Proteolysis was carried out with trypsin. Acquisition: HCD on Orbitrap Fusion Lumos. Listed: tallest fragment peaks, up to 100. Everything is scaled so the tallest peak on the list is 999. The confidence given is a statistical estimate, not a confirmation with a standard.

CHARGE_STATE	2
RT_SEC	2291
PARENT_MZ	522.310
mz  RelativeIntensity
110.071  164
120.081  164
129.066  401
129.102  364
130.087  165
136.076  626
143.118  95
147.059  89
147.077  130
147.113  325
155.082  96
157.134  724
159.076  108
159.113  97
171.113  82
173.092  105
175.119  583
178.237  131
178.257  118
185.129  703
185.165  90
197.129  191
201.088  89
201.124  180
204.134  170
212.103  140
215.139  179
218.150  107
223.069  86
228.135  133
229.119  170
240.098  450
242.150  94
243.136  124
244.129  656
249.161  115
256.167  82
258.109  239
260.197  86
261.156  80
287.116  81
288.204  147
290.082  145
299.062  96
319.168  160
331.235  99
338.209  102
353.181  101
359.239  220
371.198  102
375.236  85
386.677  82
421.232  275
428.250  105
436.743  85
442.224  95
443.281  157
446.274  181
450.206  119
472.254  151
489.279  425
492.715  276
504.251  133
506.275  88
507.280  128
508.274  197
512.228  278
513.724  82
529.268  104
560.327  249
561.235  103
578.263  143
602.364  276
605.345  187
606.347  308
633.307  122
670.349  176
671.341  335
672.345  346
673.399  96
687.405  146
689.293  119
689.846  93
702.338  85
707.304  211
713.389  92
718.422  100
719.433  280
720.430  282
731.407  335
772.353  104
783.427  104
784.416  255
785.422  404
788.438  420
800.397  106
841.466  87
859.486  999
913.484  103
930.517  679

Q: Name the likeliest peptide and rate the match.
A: LAATNELLAK, probability 0.99

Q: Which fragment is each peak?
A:
  147.113 y1
  218.150 y2
  331.235 y3
  687.405 y6
  859.486 y8
  930.517 y9
  185.129 b2
  256.167 b3
  713.389 b7
  129.102 y1-H2O
  130.087 y1-NH3
  201.124 y2-NH3
  841.466 y8-H2O
  157.134 a2
  244.129 int AAT

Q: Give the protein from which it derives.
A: Adenylosuccinate synthetase (purA, Q2RG43), residues 164 to 173; it is shared, with other genes numbering 1.

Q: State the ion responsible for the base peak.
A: m/z 859.486 represents y8, namely the last 8 residues (ATNELLAK), charge 1+.

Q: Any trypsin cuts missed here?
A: Count: 0.